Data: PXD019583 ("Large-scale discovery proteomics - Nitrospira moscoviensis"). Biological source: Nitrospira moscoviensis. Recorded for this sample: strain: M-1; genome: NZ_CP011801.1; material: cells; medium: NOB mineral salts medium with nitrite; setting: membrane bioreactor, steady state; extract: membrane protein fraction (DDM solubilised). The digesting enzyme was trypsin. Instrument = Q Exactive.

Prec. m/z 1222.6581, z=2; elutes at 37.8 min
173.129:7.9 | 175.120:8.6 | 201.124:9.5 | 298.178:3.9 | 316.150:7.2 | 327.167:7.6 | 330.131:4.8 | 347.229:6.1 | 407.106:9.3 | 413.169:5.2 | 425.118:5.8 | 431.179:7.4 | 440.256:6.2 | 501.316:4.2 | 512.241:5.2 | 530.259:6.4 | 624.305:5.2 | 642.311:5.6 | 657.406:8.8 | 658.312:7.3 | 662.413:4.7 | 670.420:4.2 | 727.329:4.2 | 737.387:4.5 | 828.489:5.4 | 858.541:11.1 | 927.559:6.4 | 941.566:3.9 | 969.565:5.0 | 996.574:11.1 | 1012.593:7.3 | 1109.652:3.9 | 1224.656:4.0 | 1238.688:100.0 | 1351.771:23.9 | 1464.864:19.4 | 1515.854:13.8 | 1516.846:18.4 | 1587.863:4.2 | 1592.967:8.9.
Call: TVDDVGSALAPFGLDQPVTTITVK - 0.90
Mods: none | Share of listed intensity explained: 30% | Cleavages seen: 7 of 23 | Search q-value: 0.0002 | Source protein: DUF4340 domain-containing protein (NITMOv2_1172, A0A0K2G9H5) | Measured neutral mass: 2443.302 Da | Order not fixed by the main ion series: T1-V2, V5-A10, P11-Q16, P17-V18, T19-I21, T22-K24
Peak assignments:
a2	173.129
b2	201.124
int(PVT)	298.178
b3	316.150
int(VDD)	330.131
y3	347.229
b4-H2O	413.169
b4	431.179
b5-H2O	512.241
int(PFGLD)	530.259
y6	662.413
b8-H2O	727.329
y8	858.541
y9-NH3	969.565
y14	1515.854
y14 13C	1516.846